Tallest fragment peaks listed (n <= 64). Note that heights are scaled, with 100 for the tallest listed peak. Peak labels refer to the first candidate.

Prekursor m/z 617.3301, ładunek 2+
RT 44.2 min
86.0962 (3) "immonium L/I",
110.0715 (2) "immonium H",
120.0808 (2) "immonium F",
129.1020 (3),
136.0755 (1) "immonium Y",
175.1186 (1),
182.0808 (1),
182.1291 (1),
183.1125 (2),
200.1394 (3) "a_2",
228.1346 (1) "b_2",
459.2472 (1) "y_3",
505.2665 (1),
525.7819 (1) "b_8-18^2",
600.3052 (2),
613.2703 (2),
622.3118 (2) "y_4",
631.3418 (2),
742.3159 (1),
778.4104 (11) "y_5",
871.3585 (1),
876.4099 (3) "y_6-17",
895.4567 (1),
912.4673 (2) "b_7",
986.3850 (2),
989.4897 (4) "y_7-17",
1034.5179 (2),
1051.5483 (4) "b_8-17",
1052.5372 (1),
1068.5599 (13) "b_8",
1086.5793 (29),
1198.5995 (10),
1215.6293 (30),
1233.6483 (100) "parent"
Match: QVLDRYHRF
ID confidence: 99%
Mods: none
Calculated monoisotopic mass: 1232.6414 Da
Precursor error: +3.4 ppm
Source protein: Spectrin alpha chain, non-erythrocytic 1 (SPTAN1, Q13813)
Residues: 21-29
Organism: Homo sapiens
Neutral mass: 1232.646 Da
Order taken from the database: Q1-V2, L3-D4

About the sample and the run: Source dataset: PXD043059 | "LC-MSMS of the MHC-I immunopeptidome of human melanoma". Organism(s): Homo sapiens. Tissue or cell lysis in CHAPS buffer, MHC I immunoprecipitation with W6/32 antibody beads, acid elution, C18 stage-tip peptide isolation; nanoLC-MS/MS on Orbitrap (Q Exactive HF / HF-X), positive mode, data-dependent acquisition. Recorded for this sample: extract: MHC class I immunoprecipitated peptides. Enzyme field: none; sample not digested.